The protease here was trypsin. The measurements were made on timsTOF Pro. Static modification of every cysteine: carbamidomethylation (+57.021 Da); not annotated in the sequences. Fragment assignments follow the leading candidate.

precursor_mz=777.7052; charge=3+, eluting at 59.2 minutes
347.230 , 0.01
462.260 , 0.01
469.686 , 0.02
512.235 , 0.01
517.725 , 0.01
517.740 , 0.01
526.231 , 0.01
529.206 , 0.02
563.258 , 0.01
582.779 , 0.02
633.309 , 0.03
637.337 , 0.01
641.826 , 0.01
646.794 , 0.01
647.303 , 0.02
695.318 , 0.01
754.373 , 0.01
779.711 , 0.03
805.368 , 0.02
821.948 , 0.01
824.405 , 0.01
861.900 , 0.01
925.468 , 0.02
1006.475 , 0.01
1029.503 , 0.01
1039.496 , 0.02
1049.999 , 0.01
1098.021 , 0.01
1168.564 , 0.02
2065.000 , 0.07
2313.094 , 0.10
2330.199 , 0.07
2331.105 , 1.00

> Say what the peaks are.
precursor+ 2331.105; y(19)+ 2065.000; b(4)+ 529.206; b(9)++ 469.686; b(11)++ 582.779; y(9)+ 1039.496; y(8)+ 925.468; b(10)++ 526.231; y(7)+ 824.405; b(16)++ 861.900; b(13)-NH3++ 695.318; y(3)+ 347.230; y(4)+ 462.260; b(12)++ 646.794

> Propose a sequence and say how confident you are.
#1 HEFDAGGHSLLQNTTNFDISK	very high

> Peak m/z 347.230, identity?
The ion y(3)+ accounts for m/z 347.230: the last 3 residues (ISK), charge 1+.

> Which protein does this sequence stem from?
Iron complex outermembrane recepter protein (SAMN05444388_105210, A0A1M5P2F0), residues 488 to 508.

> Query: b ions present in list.
b4, b9, b10, b11, b12 and b16.